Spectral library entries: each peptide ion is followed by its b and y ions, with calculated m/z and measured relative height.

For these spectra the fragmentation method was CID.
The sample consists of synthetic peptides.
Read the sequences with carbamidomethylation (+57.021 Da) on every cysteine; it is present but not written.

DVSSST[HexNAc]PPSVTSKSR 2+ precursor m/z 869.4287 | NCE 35
262.151 (rel. int. 1) "y2"
389.167 (rel. int. 1) "b4"
390.246 (rel. int. 1) "y3"
431.243 (rel. int. 2) "y8²⁺"
476.199 (rel. int. 2) "b5"
477.278 (rel. int. 4) "y4"
479.769 (rel. int. 9) "y9²⁺"
578.326 (rel. int. 10) "y5"
631.833 (rel. int. 2) "y10²⁺"
738.857 (rel. int. 2) "b13²⁺"
762.381 (rel. int. 9) "y13²⁺"
764.426 (rel. int. 1) "y7"
811.915 (rel. int. 18) "y14²⁺"
861.479 (rel. int. 6) "y8"
958.532 (rel. int. 100) "y9"

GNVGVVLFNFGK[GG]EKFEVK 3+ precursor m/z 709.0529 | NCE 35
246.181 (rel. int. 4) "y2"
271.140 (rel. int. 7) "b3"
325.697 (rel. int. 3) "y5²⁺"
328.162 (rel. int. 4) "b4"
375.224 (rel. int. 2) "y3"
390.219 (rel. int. 1) "y6²⁺"
427.230 (rel. int. 12) "b5"
511.287 (rel. int. 5) "y7²⁺"
522.292 (rel. int. 6) "y4"
526.298 (rel. int. 4) "b6"
539.798 (rel. int. 4) "y8²⁺"
613.332 (rel. int. 7) "y9²⁺"
639.382 (rel. int. 6) "b7"
650.387 (rel. int. 3) "y5"
670.354 (rel. int. 19) "y10²⁺"
673.864 (rel. int. 8) "b12²⁺"
738.386 (rel. int. 1) "b13²⁺"
743.888 (rel. int. 38) "y11²⁺"
779.430 (rel. int. 2) "y6"
786.451 (rel. int. 4) "b8"
800.430 (rel. int. 25) "y12²⁺"
802.433 (rel. int. 10) "b14²⁺"
849.964 (rel. int. 86) "y13²⁺"
875.967 (rel. int. 8) "b15²⁺"
899.499 (rel. int. 41) "y14²⁺"
900.494 (rel. int. 18) "b9"
928.009 (rel. int. 100) "y15²⁺"
940.489 (rel. int. 10) "b16²⁺"
977.543 (rel. int. 40) "y16²⁺"
990.023 (rel. int. 10) "b17²⁺"
1021.568 (rel. int. 6) "y7"
1104.584 (rel. int. 1) "b11"

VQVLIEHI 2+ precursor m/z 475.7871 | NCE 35
228.134 (rel. int. 51) "b2"
269.161 (rel. int. 3) "y2"
327.203 (rel. int. 24) "b3"
398.203 (rel. int. 10) "y3"
410.240 (rel. int. 10) "b7²⁺"
426.253 (rel. int. 8) "y7²⁺"
440.287 (rel. int. 10) "b4"
511.287 (rel. int. 20) "y4"
553.371 (rel. int. 5) "b5"
624.372 (rel. int. 47) "y5"
682.413 (rel. int. 2) "b6"
723.440 (rel. int. 100) "y6"
819.472 (rel. int. 2) "b7"
851.499 (rel. int. 2) "y7"

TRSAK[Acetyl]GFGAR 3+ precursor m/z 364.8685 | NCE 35
175.119 (rel. int. 1) "y1"
225.627 (rel. int. 17) "y4²⁺"
246.156 (rel. int. 3) "y2"
254.137 (rel. int. 13) "y5²⁺"
258.156 (rel. int. 2) "b2"
293.669 (rel. int. 100) "b5²⁺"
303.178 (rel. int. 61) "y3"
322.180 (rel. int. 27) "b6²⁺"
339.190 (rel. int. 12) "y6²⁺"
345.188 (rel. int. 4) "b3"
395.714 (rel. int. 52) "b7²⁺"
416.225 (rel. int. 8) "b4"
418.225 (rel. int. 4) "y8²⁺"
424.225 (rel. int. 4) "b8²⁺"
450.246 (rel. int. 24) "y4"
459.743 (rel. int. 2) "b9²⁺"
496.275 (rel. int. 1) "y9²⁺"
507.267 (rel. int. 95) "y5"
586.331 (rel. int. 13) "b5"
643.352 (rel. int. 10) "b6"

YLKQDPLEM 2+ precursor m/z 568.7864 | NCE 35
277.155 (rel. int. 15) "b2"
279.101 (rel. int. 10) "y2"
373.198 (rel. int. 1) "b6²⁺"
392.185 (rel. int. 1) "y3"
405.250 (rel. int. 3) "b3"
429.740 (rel. int. 8) "b7²⁺"
487.255 (rel. int. 2) "y8²⁺"
489.238 (rel. int. 25) "y4"
494.261 (rel. int. 100) "b8²⁺"
533.308 (rel. int. 6) "b4"
604.265 (rel. int. 4) "y5"
648.335 (rel. int. 26) "b5"
732.323 (rel. int. 6) "y6"
745.388 (rel. int. 3) "b6"
858.472 (rel. int. 36) "b7"
860.418 (rel. int. 48) "y7"
973.502 (rel. int. 2) "y8"
987.515 (rel. int. 20) "b8"

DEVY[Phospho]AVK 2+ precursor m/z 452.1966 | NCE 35
147.113 (rel. int. 4) "y1"
245.077 (rel. int. 57) "b2"
246.181 (rel. int. 6) "y2"
317.218 (rel. int. 5) "y3"
330.162 (rel. int. 3) "y5²⁺"
344.145 (rel. int. 16) "b3"
394.683 (rel. int. 2) "y6²⁺"
560.248 (rel. int. 65) "y4"
587.175 (rel. int. 3) "b4"
658.212 (rel. int. 5) "b5"
659.316 (rel. int. 100) "y5"
757.280 (rel. int. 8) "b6"

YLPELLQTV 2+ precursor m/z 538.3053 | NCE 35
219.134 (rel. int. 8) "y2"
277.155 (rel. int. 7) "b2"
347.193 (rel. int. 69) "y3"
374.207 (rel. int. 6) "b3"
460.277 (rel. int. 22) "y4"
503.250 (rel. int. 17) "b4"
573.361 (rel. int. 6) "y5"
616.334 (rel. int. 23) "b5"
702.403 (rel. int. 3) "y6"
729.418 (rel. int. 100) "b6"
799.456 (rel. int. 5) "y7"
857.477 (rel. int. 15) "b7"
958.524 (rel. int. 7) "b8"

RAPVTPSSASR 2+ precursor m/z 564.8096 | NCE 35
175.119 (rel. int. 10) "y1"
228.146 (rel. int. 13) "b2"
254.130 (rel. int. 2) "y5²⁺"
262.151 (rel. int. 2) "y2"
302.656 (rel. int. 2) "y6²⁺"
325.198 (rel. int. 3) "b3"
333.188 (rel. int. 2) "y3"
353.180 (rel. int. 2) "y7²⁺"
402.714 (rel. int. 2) "y8²⁺"
420.220 (rel. int. 4) "y4"
424.267 (rel. int. 13) "b4"
451.241 (rel. int. 9) "y9²⁺"
477.754 (rel. int. 3) "b10²⁺"
486.759 (rel. int. 4) "y10²⁺"
507.252 (rel. int. 12) "y5"
525.314 (rel. int. 50) "b5"
604.305 (rel. int. 29) "y6"
705.353 (rel. int. 19) "y7"
709.399 (rel. int. 9) "b7"
796.431 (rel. int. 13) "b8"
804.421 (rel. int. 5) "y8"
867.468 (rel. int. 24) "b9"
901.474 (rel. int. 100) "y9"
954.500 (rel. int. 36) "b10"
972.511 (rel. int. 70) "y10"

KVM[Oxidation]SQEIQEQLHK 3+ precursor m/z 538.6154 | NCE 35
199.132 (rel. int. 3) "y3²⁺"
228.171 (rel. int. 16) "b2"
263.161 (rel. int. 2) "y4²⁺"
284.172 (rel. int. 10) "y2"
295.652 (rel. int. 3) "b5²⁺"
360.173 (rel. int. 8) "b6²⁺"
375.206 (rel. int. 9) "b3"
391.711 (rel. int. 9) "y6²⁺"
397.256 (rel. int. 11) "y3"
416.715 (rel. int. 10) "b7²⁺"
448.253 (rel. int. 25) "y7²⁺"
462.238 (rel. int. 6) "b4"
480.745 (rel. int. 7) "b8²⁺"
512.775 (rel. int. 34) "y8²⁺"
525.314 (rel. int. 19) "y4"
545.266 (rel. int. 5) "b9²⁺"
576.804 (rel. int. 2) "y9²⁺"
590.297 (rel. int. 10) "b5"
609.295 (rel. int. 6) "b10²⁺"
620.320 (rel. int. 15) "y10²⁺"
654.357 (rel. int. 48) "y5"
665.837 (rel. int. 6) "b11²⁺"
693.838 (rel. int. 23) "y11²⁺"
719.339 (rel. int. 72) "b6"
734.367 (rel. int. 100) "b12²⁺"
743.372 (rel. int. 57) "y12²⁺"
782.416 (rel. int. 51) "y6"
832.423 (rel. int. 18) "b7"
895.500 (rel. int. 7) "y7"
960.482 (rel. int. 4) "b8"
1024.542 (rel. int. 2) "y8"
1089.525 (rel. int. 1) "b9"
1330.667 (rel. int. 2) "b11"

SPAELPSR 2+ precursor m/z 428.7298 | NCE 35
175.119 (rel. int. 2) "y1"
185.092 (rel. int. 27) "b2"
256.129 (rel. int. 25) "b3"
336.687 (rel. int. 12) "y6²⁺"
359.204 (rel. int. 83) "y3"
385.172 (rel. int. 100) "b4"
472.288 (rel. int. 63) "y4"
498.256 (rel. int. 33) "b5"
595.309 (rel. int. 1) "b6"
601.330 (rel. int. 36) "y5"
672.367 (rel. int. 50) "y6"

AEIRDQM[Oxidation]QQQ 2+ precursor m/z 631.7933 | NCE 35
201.087 (rel. int. 9) "b2"
275.135 (rel. int. 4) "y2"
314.171 (rel. int. 8) "b3"
403.194 (rel. int. 6) "y3"
470.272 (rel. int. 42) "b4"
494.729 (rel. int. 9) "b8²⁺"
531.753 (rel. int. 18) "y8²⁺"
550.229 (rel. int. 66) "y4"
558.759 (rel. int. 73) "b9²⁺"
585.299 (rel. int. 22) "b5"
596.275 (rel. int. 4) "y9²⁺"
678.288 (rel. int. 11) "y5"
713.358 (rel. int. 22) "b6"
793.315 (rel. int. 21) "y6"
860.393 (rel. int. 50) "b7"
949.416 (rel. int. 23) "y7"
988.452 (rel. int. 39) "b8"
1116.510 (rel. int. 100) "b9"

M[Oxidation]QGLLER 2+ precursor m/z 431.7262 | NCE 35
175.119 (rel. int. 9) "y1"
276.101 (rel. int. 32) "b2"
304.162 (rel. int. 30) "y2"
333.123 (rel. int. 9) "b3"
417.246 (rel. int. 29) "y3"
446.207 (rel. int. 9) "b4"
530.330 (rel. int. 11) "y4"
559.291 (rel. int. 6) "b5"
587.351 (rel. int. 100) "y5"
688.333 (rel. int. 5) "b6"
715.410 (rel. int. 7) "y6"

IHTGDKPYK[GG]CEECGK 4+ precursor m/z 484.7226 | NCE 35
204.134 (rel. int. 3) "y2"
251.150 (rel. int. 32) "b2"
326.674 (rel. int. 1) "b6²⁺"
352.198 (rel. int. 3) "b3"
364.165 (rel. int. 15) "y3"
385.537 (rel. int. 6) "b9³⁺"
391.644 (rel. int. 6) "y6²⁺"
396.499 (rel. int. 1) "y8³⁺"
409.219 (rel. int. 2) "b4"
428.850 (rel. int. 25) "y9³⁺"
438.880 (rel. int. 7) "b10³⁺"
456.732 (rel. int. 85) "b8²⁺"
471.548 (rel. int. 19) "y10³⁺"
493.208 (rel. int. 14) "y4"
509.890 (rel. int. 1) "y11³⁺"
512.713 (rel. int. 9) "y7²⁺"
524.246 (rel. int. 11) "b5"
524.909 (rel. int. 9) "b12³⁺"
528.898 (rel. int. 9) "y12³⁺"
562.580 (rel. int. 100) "y13³⁺"
577.801 (rel. int. 5) "b9²⁺"
594.245 (rel. int. 5) "y8²⁺"
597.259 (rel. int. 9) "b14³⁺"
608.266 (rel. int. 39) "y14³⁺"
622.250 (rel. int. 11) "y5"
642.771 (rel. int. 33) "y9²⁺"
652.341 (rel. int. 5) "b6"
706.818 (rel. int. 2) "y10²⁺"
722.338 (rel. int. 2) "b11²⁺"
764.332 (rel. int. 4) "y11²⁺"
782.281 (rel. int. 5) "y6"
786.859 (rel. int. 5) "b12²⁺"
792.843 (rel. int. 4) "y12²⁺"